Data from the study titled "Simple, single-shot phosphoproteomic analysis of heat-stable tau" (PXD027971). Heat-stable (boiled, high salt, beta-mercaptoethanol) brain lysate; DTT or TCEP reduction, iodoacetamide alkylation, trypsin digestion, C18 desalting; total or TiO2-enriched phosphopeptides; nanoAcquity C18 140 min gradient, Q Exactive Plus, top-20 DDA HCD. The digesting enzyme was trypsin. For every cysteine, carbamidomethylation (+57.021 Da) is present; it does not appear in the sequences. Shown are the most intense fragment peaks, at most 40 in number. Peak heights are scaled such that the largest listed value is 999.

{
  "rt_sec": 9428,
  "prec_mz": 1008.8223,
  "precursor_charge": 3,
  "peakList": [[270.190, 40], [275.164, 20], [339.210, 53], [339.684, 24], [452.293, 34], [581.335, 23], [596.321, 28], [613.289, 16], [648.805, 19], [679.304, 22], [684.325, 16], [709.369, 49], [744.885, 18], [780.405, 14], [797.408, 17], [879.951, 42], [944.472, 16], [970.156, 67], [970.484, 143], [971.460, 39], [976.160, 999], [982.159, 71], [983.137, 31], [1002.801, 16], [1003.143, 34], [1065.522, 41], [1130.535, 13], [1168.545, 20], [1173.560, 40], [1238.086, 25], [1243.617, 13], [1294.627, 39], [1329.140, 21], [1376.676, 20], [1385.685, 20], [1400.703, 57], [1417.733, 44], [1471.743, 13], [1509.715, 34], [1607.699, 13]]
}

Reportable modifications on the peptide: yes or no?
Yes, this peptide has phosphorylation on S3.

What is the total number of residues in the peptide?
Residues: 28.

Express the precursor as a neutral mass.
3023.445 Da, which is the difference m/z − 1.00728 multiplied by 3.

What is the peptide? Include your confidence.
RLS(ph)LESEGANEGAAAAPELSALEEAFRR
Probability correct: 0.99

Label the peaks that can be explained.
275.164 y(4)^2; 339.684 y(5)^2; 596.321 y(10)^2; 1417.733 y(12); 709.369 y(12)^2; 744.885 y(13)^2; 780.405 y(14)^2; 879.951 y(17)^2; 944.472 y(18)^2; 1065.522 y(21)^2; 1173.560 y(23)^2; 1238.086 y(24)^2; 1294.627 y(25)^2; 270.190 b(2); 679.304 b(5); 1607.699 b(16); 1400.703 y(12)-NH3; 1471.743 y(13)-NH3; 1329.140 y(26)-H3PO4^2; 339.210 b(3)-H3PO4; 452.293 b(4)-H3PO4; 581.335 b(5)-H3PO4; 797.408 b(7)-H3PO4; 1168.545 b(11)-H3PO4; 613.289 b(12)-H3PO4^2; 648.805 b(13)-H3PO4^2; 684.325 b(14)-H3PO4^2; 1509.715 b(16)-H3PO4; 1376.676 b(27)-H3PO4^2; 1002.801 precursor-H2O^3; 1003.143 precursor-NH3^3

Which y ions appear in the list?
y4, y5, y10, y12, y13, y14, y17, y18, y21, y23, y24 and y25.